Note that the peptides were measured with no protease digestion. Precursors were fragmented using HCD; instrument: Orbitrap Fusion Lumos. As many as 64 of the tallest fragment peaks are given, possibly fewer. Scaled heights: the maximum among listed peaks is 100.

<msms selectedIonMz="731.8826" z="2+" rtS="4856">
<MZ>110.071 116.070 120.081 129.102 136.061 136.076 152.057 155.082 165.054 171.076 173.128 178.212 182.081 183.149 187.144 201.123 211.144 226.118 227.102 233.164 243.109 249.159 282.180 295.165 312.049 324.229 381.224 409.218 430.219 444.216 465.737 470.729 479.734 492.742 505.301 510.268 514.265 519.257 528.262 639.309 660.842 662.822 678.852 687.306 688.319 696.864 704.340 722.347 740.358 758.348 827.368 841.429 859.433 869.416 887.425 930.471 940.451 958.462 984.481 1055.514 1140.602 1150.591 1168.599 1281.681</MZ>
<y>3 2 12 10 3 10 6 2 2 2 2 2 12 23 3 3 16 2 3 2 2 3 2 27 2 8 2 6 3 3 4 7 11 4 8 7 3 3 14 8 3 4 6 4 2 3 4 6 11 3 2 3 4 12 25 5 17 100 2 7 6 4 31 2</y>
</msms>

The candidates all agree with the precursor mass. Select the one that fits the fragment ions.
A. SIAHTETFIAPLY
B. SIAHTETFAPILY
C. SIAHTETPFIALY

B

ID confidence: high, 99%
Marked peaks: 182.08 y1 +Y, 295.17 y2 +L, 505.30 y4 +PI, 201.12 b2 +SI, 409.22 b4 +AH, 510.27 b5 +T, 639.31 b6 +E, 740.36 b7 +T, 887.43 b8 +F, 444.22 b8 2+, 958.46 b9 +A, 479.73 b9 2+, 1055.51 b10 +P, 528.26 b10 2+, 1168.60 b11 +I, 1281.68 b12 +L, 722.35 b7-H2O, 869.42 b8-H2O, 940.45 b9-H2O, 470.73 b9-H2O 2+, 519.26 b10-H2O 2+, 1150.59 b11-H2O, 173.13 a2, 381.22 a4, 859.43 a8, 930.47 a9, 1140.60 a11, 183.15 internal PI-CO, 211.14 internal PI, 282.18 internal API, 324.23 internal PIL, 110.07 immonium H, 120.08 immonium F, 136.08 immonium Y